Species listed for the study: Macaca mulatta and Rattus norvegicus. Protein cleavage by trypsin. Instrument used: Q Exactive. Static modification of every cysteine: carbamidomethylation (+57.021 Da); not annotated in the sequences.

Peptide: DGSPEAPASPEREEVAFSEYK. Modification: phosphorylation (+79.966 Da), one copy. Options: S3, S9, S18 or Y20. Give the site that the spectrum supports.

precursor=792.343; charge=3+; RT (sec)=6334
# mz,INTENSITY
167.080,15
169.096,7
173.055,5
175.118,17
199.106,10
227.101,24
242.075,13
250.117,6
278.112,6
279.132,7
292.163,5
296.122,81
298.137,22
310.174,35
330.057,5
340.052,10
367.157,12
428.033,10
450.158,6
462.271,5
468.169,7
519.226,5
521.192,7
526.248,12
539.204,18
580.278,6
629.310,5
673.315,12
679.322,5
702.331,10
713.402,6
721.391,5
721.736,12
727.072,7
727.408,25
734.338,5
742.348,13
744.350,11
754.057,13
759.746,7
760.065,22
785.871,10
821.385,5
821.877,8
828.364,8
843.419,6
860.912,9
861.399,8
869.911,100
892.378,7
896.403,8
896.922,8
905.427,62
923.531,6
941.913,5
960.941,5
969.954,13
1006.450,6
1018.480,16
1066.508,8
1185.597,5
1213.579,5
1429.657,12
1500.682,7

Supporting ion data: y15(2+) at 869.911, y16(2+) at 905.427 and y18(2+) at 1018.480. Fit: S3, not S9. Agreement with y15(2+) at 869.911, y16(2+) at 905.427 and y18(2+) at 1018.480 is found for S3 but not for S18. y2 at 310.174, y15(2+) at 869.911 and y16(2+) at 905.427 will fit S3 but will not fit Y20. Assigned site S3: DGS[+79.9663]PEAPASPEREEVAFSEYK.

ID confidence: 0.99
Annotation: 869.911 is y15(2+) | 905.427 is y16(2+) | 310.174 is y2 | 227.101 is internal PE | 298.137 is internal PEA | 539.204 is b6-98 | 1018.480 is y18(2+) | 242.075 is b3-98 | 742.348 is y12(2+) | 969.954 is y17(2+) | 673.315 is y5 | 526.248 is y4 | 744.350 is y6 | 340.052 is b3 | 785.871 is y13(2+) | 199.106 is internal PE-28 | 860.912 is y15-18(2+) | 896.922 is y16-17(2+) | 861.399 is y15-17(2+) | 169.096 is internal AP | 468.169 is b5-98 | 843.419 is y7 | 821.385 is y14(2+) | 679.322 is y18(3+) | 629.310 is y10(2+) | 173.055 is b2 | 292.163 is y2-18 | 960.941 is y17-18(2+)